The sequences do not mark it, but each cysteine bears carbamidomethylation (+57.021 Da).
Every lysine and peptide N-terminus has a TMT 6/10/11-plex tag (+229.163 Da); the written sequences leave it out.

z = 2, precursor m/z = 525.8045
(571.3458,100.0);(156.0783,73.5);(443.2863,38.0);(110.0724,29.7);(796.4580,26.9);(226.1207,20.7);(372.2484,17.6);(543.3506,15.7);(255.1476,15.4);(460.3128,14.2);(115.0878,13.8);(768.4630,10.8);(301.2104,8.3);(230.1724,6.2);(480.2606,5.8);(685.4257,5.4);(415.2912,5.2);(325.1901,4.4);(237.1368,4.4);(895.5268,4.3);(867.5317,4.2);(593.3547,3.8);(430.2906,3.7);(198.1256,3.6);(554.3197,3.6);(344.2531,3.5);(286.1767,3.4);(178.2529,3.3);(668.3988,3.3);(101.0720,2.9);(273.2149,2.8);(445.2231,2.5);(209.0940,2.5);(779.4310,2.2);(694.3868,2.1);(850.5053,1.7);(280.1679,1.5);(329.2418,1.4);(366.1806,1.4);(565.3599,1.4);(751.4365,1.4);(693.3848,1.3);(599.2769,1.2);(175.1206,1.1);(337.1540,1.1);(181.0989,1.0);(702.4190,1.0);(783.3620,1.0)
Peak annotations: 571.3458 b4 | 156.0783 y1 | 443.2863 b3 | 110.0724 imm H | 796.4580 b6 | 226.1207 int. QP | 372.2484 b2 | 543.3506 a4 | 255.1476 y2 | 768.4630 a6 | 301.2104 b1 | 230.1724 intact tag | 480.2606 y4 | 415.2912 a3 | 325.1901 int. PQV | 237.1368 y2-H2O | 895.5268 b7 | 867.5317 a7 | 198.1256 int. QP-CO | 554.3197 b4-NH3 | 344.2531 a2 | 668.3988 b5 | 101.0720 imm Q | 273.2149 a1 | 779.4310 b6-NH3 | 366.1806 y3-NH3
Top hit: AAAQPQVH
Posterior probability: 99%
Not ruled out: -
Modified residues: only the fixed ones
Formula: C43[13C]4H76N13[15N]O13
Calculated monoisotopic mass: 1049.5821 Da
Share of listed intensity explained: 86%
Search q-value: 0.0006
Protein: Histidinol-phosphate aminotransferase (hisC, B8FP20)
Residues: 151-158
Neutral mass: 1049.594 Da
Termini: one end was not made by the enzyme
Order taken from the database: none

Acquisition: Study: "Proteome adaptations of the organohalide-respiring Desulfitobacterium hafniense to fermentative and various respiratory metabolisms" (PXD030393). Sample: Desulfitobacterium hafniense DCB-2. Peptides were produced with trypsin as the protease. Spectra from Orbitrap Fusion Lumos, fragmentation method HCD.